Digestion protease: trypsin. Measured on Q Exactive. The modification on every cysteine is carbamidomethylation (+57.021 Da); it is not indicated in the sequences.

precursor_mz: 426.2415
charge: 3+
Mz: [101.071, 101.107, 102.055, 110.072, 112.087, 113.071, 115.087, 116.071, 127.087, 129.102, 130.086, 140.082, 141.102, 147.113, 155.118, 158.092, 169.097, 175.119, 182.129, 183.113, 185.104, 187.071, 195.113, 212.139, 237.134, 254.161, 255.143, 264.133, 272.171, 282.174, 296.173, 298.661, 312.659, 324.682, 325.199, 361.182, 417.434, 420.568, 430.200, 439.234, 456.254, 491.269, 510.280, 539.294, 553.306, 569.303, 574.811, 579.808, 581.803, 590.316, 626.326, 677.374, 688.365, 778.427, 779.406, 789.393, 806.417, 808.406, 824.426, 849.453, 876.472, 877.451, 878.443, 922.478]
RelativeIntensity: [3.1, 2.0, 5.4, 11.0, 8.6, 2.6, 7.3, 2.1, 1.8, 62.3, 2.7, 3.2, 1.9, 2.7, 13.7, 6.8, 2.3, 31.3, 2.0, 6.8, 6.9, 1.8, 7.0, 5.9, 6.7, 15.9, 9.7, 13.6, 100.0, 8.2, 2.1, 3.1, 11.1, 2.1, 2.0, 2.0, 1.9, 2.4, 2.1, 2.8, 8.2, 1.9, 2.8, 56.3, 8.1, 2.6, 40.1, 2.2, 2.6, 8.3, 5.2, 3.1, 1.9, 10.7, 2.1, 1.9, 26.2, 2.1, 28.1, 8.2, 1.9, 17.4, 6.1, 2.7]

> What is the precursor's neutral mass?
M = (m/z − 1.00728) × 3 = 1275.703 Da.

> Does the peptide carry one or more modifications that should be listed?
No reportable modification.

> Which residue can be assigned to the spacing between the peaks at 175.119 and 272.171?
Gap: 97.052 | Match: proline (P) | Residue mass: 97.053

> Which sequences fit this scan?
{"KAPRPTGPAEPR": "secure"}

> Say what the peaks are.
a(1) = 101.107, immonium E = 102.055, immonium R-17 = 112.087, AP-28 internal = 141.102, y(1)-17 = 158.092, AP internal = 169.097, y(1) = 175.119, b(2)-18 = 182.129, b(2)-17 = 183.113, y(2)-18 = 254.161, y(2)-17 = 255.143, y(2) = 272.171, APR internal = 325.199, p-17^3 = 420.568, y(10)^2 = 539.294, y(5) = 569.303, y(11)^2 = 574.811, y(6) = 626.326, y(8)-18 = 806.417, y(8) = 824.426

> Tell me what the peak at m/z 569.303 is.
The peak at m/z 569.303 comes from y(5), that is, the last 5 residues (PAEPR), charge 1+.

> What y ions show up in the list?
y1, y2, y5, y6, y8, y10 and y11.

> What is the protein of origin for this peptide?
Sas10/Utp3 family protein (NCU00301, Q7RZR3), residues 6 to 17.